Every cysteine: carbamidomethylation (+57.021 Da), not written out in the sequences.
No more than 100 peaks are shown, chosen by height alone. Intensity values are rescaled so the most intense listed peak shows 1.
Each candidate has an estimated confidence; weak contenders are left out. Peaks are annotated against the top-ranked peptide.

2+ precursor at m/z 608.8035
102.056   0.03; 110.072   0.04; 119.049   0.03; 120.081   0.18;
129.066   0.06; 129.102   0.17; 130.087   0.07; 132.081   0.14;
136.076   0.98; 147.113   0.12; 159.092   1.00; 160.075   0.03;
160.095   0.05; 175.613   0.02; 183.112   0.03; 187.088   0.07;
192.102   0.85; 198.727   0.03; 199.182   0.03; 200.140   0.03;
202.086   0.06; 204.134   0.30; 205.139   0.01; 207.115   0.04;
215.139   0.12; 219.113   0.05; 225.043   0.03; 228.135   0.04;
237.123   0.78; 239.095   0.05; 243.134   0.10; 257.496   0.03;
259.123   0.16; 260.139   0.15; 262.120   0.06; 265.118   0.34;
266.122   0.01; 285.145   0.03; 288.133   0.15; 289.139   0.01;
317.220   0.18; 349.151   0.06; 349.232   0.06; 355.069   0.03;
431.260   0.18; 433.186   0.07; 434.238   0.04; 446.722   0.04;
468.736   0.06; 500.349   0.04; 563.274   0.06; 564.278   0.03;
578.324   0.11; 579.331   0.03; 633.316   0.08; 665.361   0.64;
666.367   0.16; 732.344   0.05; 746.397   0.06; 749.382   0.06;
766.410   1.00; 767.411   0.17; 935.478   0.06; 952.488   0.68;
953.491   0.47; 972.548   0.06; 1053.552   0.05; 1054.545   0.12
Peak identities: 147.113 -> y1 +K, 204.134 -> y2 +G, 317.220 -> y3 +I, 431.260 -> y4 +N, 578.324 -> y5 +F, 665.361 -> y6 +S, 766.410 -> y7 +T, 952.488 -> y8 +W, 265.118 -> b2 +YT, 129.102 -> y1-H2O, 130.087 -> y1-NH3, 749.382 -> y7-NH3, 433.186 -> b3-H2O, 237.123 -> a2, 200.140 -> int NI-CO, 228.135 -> int NI, 260.139 -> int TW-CO, 262.120 -> int FN, 288.133 -> int TW, 349.151 -> int SFN, 120.081 -> imm(F), 136.076 -> imm(Y), 159.092 -> imm(W), 160.095 -> imm(W) M+1, 205.139 -> y2 M+1, 266.122 -> b2 M+1, 289.139 -> int TW M+1, 579.331 -> y5 M+1, 666.367 -> y6 M+1, 767.411 -> y7 M+1, 953.491 -> y8 M+1
Likeliest peptide: YTWTSFNIGK (confident)
Modified residues: none
Elemental formula: C58H81N13O16
Bonds covered: 8 of 9
Protein: Dynein-1, subspecies f (Dhc98D, Q9VAV5)
Precursor neutral mass: 1215.592 Da

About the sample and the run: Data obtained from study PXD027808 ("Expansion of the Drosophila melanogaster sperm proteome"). The sample derives from Drosophila melanogaster. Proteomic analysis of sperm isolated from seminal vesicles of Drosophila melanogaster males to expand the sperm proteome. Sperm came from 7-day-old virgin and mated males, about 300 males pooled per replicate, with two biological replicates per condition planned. The sample: strain: w1118; material: sperm from seminal vesicles; time: 7 days old; medium: cornmeal medium. Digestion enzyme: trypsin. Data were collected on Q Exactive.